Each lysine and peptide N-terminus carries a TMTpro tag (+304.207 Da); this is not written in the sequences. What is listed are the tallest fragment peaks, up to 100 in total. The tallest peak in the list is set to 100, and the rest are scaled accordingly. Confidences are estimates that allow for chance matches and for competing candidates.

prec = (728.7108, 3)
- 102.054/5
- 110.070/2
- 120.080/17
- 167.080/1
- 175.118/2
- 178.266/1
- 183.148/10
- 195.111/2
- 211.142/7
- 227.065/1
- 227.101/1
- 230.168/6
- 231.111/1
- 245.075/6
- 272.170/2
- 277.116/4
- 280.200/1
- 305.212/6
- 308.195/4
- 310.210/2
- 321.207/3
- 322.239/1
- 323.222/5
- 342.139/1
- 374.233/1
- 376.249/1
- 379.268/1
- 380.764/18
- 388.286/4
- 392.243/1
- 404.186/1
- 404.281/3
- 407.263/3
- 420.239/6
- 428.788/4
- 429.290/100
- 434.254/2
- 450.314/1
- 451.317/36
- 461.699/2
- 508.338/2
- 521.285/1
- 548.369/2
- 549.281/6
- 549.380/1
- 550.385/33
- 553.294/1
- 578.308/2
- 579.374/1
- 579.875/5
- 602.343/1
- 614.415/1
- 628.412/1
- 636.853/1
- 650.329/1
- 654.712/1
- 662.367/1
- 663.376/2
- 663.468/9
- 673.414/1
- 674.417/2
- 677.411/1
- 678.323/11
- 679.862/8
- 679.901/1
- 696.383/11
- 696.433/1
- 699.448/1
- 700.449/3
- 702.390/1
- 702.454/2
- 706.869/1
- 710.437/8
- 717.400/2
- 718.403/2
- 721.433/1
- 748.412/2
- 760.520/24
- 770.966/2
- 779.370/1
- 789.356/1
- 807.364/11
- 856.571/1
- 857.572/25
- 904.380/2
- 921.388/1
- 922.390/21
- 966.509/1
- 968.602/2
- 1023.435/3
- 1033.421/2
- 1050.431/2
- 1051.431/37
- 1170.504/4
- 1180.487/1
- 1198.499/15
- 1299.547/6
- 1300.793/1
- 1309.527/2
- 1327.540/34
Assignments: 451.317 is y1 +K, 550.385 is y2 +V, 663.468 is y3 +I, 760.520 is y4 +P, 380.764 is y4++, 857.572 is y5 +P, 429.290 is y5++, 420.239 is b1 +D, 549.281 is b2 +E, 678.323 is b3 +E, 807.364 is b4 +E, 922.390 is b5 +D, 1051.431 is b6 +E, 1198.499 is b7 +F, 1327.540 is b8 +E, 968.602 is y6-H2O, 789.356 is b4-H2O, 904.380 is b5-H2O, 1033.421 is b6-H2O, 1180.487 is b7-H2O, 1309.527 is b8-H2O, 392.243 is a1, 521.285 is a2, 650.329 is a3, 779.370 is a4, 1023.435 is a6, 1170.504 is a7, 1299.547 is a8, 183.148 is internal PI-CO, 195.111 is internal PP, 211.142 is internal PI, 227.065 is internal ED-H2O, 227.101 is internal EP, 245.075 is internal ED, 277.116 is internal EF, 308.195 is internal PPI, 310.210 is internal PIV, 407.263 is internal PPIV, 102.054 is E immonium, 120.080 is F immonium, 305.212 is tag ion
Candidates, best first:
1. DEEEDEFEPPIVK	0.99
Modified residues: only the fixed ones; Precursor mass error: -1.2 ppm; Share of listed intensity explained: 79%; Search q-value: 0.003; Measured neutral mass: 2183.111 Da; Termini: one end was not made by the enzyme; Residues the ladder does not order: none

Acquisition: Conditions of this sample: fraction: 7. Peptides were generated by digestion with trypsin. The method of fragmentation was HCD.